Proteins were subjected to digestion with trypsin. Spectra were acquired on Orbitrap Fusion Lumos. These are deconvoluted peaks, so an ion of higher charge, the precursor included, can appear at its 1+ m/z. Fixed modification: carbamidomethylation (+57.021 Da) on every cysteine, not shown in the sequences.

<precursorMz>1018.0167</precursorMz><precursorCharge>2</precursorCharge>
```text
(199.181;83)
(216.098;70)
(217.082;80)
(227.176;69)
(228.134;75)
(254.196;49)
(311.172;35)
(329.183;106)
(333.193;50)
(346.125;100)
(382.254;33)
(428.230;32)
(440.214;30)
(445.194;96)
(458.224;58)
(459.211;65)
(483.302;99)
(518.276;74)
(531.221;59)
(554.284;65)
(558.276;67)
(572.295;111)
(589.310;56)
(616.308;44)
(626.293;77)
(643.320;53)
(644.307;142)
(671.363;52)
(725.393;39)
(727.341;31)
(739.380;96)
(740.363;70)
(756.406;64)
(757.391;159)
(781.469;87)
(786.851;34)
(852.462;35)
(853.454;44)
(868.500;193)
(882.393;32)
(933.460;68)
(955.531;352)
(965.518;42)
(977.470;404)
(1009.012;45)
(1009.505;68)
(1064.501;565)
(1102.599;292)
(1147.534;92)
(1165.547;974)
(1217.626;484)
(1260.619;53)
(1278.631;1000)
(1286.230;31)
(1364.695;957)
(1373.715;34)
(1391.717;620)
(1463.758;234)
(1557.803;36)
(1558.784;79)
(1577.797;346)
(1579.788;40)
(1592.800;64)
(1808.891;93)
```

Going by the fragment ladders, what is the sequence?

Precursor neutral mass is 2034.019 Da (m/z 1018.0167, charge state 2+).

The y series is read from the C-terminus and starts from water plus a proton (19.018):
y? 254.196: +235.178 = a stretch that the mass alone does not identify
y? 382.254: +128.058 = Q
y? 483.302: +101.048 = T
y? 781.469: +298.167 = a stretch that the mass alone does not identify
y? 868.500: +87.031 = S
y? 955.531: +87.031 = S
y? 1102.599: +147.068 = F
y? 1217.626: +115.027 = D
y? 1364.695: +147.069 = F
y? 1463.758: +99.063 = V
y? 1592.800: +129.042 = E
y? 1808.891: +216.091 = a gap, perhaps D + T, or E + S
What remains between the final y ion and the whole peptide (MH+)? 226.14 = a stretch that the mass alone does not identify

Series: b; read from: N-terminus; start: a proton (1.007):
b2 227.176: +226.169 = perhaps L/I + L/I
b? 572.295: +345.119 = a stretch that the mass alone does not identify
b? 671.363: +99.068 = V
b? 933.460: +262.097 = a gap, perhaps D + F, or M + M

These steps get as far as [226.169 Da][216.091 Da]EVFDFSS[298.167 Da]TQ[235.178 Da], leaving the gaps open.

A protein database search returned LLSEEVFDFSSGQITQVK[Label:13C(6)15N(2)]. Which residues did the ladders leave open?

226.169: LL, 226.168 by calculation
216.091: SE, 216.075 by calculation
298.167: GQI, 298.164 by calculation
235.178: VK[Label:13C(6)15N(2)], 235.178 by calculation
Calculated mass 2034.040 Da; observed 2034.019 Da.

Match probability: 90%
What each peak is:
  199.181 a2+
  227.176 b2+
  254.196 y2+
  346.125 internal SEE
  382.254 y3+
  445.194 internal SEEV
  459.211 internal LSEE
  483.302 y4+
  554.284 b5-H2O+
  572.295 b5+
  671.363 b6+
  781.469 y7+
  868.500 y8+
  933.460 b8+
  955.531 y9+
  1009.012 precursor-H2O++
  1009.505 precursor-NH3++
  1102.599 y10+
  1217.626 y11+
  1364.695 y12+
  1463.758 y13+
  1592.800 y14+
  1808.891 y16+
Another precursor seems to contribute: INTQWLLTSGTTEANAWK, 2+, precursor 1017.52. Ions: b2+ 228.134, b3+ 329.183, y2+ 333.193, y4+ 518.276, y5+ 589.310, b5+ 643.320, b6+ 756.406, y9+ 977.470, y10+ 1064.501, y11+ 1165.547, y12+ 1278.631, y13+ 1391.717, y14+ 1577.797